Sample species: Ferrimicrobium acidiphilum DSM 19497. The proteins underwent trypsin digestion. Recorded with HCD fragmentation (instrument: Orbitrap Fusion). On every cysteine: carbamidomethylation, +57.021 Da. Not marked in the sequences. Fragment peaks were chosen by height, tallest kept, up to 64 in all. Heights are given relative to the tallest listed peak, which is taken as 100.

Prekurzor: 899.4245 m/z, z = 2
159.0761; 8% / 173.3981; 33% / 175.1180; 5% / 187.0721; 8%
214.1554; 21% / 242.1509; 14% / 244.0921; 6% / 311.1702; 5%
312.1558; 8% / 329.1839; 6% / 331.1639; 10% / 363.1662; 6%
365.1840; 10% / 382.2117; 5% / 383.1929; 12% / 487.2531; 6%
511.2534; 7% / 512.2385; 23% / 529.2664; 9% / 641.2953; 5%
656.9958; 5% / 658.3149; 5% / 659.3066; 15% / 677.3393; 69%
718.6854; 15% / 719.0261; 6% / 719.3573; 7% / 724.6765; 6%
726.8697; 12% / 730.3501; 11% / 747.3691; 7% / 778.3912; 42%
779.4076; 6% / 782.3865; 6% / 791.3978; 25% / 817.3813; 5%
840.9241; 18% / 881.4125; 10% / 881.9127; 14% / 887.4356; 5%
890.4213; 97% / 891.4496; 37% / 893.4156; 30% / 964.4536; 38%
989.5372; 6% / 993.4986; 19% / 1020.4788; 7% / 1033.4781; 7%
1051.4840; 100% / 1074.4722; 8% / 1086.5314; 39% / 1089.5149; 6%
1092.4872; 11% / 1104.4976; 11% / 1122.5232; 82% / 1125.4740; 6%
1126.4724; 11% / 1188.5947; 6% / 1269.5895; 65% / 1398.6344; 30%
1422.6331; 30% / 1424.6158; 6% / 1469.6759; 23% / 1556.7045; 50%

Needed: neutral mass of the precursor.
Evaluating 2 × (m/z − 1.00728) gives 1796.834 Da.

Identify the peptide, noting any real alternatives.
QLSAEFASAN(+0.98)TPGGYQR
Confidence: 99%

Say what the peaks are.
y10 at 1051.4840; p-H2O 2+ at 890.4213; y11 at 1122.5232; y6 at 677.3393; y12 at 1269.5895; y15 at 1556.7045; y7 at 778.3912; y9 at 964.4536; y13 at 1398.6344; y8 at 893.4156; b5-NH3 at 512.2385; y14 at 1469.6759; a2 at 214.1554; b6-NH3 at 659.3066; b2 at 242.1509; b4-NH3 at 383.1929; b7-NH3 at 730.3501; b11-NH3 at 1104.4976; b5 at 529.2664; internal AN(+0.98) at 187.0721; b3-NH3 at 312.1558; internal SA at 159.0761; b7 at 747.3691; y10-H2O at 1033.4781; b5-H2O at 511.2534; b3 at 329.1839; b8-NH3 at 817.3813; b4-H2O at 382.2117; b3-H2O at 311.1702; y1 at 175.1180; b9-H2O at 887.4356

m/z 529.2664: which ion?
The ion at m/z 529.2664 is b5, corresponding to the first 5 residues (QLSAE), charge 1+.

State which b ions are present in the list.
b2, b3, b5 and b7.

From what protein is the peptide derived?
Uncharacterized protein (FEAC_18150, A0A0D8FT46), residues 321 to 337.